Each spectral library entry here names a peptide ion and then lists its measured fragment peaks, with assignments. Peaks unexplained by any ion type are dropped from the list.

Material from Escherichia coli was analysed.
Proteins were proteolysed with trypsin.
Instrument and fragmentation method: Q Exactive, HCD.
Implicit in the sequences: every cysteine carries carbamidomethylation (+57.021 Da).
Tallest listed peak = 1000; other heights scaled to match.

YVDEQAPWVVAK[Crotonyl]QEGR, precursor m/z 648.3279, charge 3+
101.0712 : 120 imm Q
102.0553 : 86 imm E
136.0758 : 705 imm Y
159.0917 : 456 imm W
175.1191 : 333 y1
232.1404 : 338 y2
235.1439 : 464 a2
263.1388 : 203 b2
343.1861 : 88 y5(2+)
361.1827 : 217 y3
373.1363 : 189 DEQ internal
383.2079 : 157 PWV internal
444.1715 : 142 DEQA internal
472.2128 : 108 y4-17
489.2419 : 429 y4
685.3629 : 583 y5
706.3019 : 232 b6
756.3998 : 1000 y6
855.4690 : 949 y7
954.5370 : 252 y8
989.4311 : 137 b8
1140.6212 : 93 y9
1237.6727 : 145 y10
Confidence: confident

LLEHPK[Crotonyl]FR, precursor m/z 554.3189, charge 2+
102.0551 : 45 imm E
110.0716 : 691 imm H
120.0811 : 122 imm F
175.1191 : 157 y1
199.1806 : 292 a2
227.1754 : 143 b2
308.1864 : 75 y4(2+)
376.7142 : 189 y5(2+)
380.1949 : 58 LEH internal
432.2296 : 47 y6-18(2+)
497.7763 : 59 y7(2+)
518.3113 : 40 y3
598.3392 : 67 y4-17
615.3619 : 1000 y4
752.4210 : 229 y5
881.4628 : 238 y6
Confidence: confident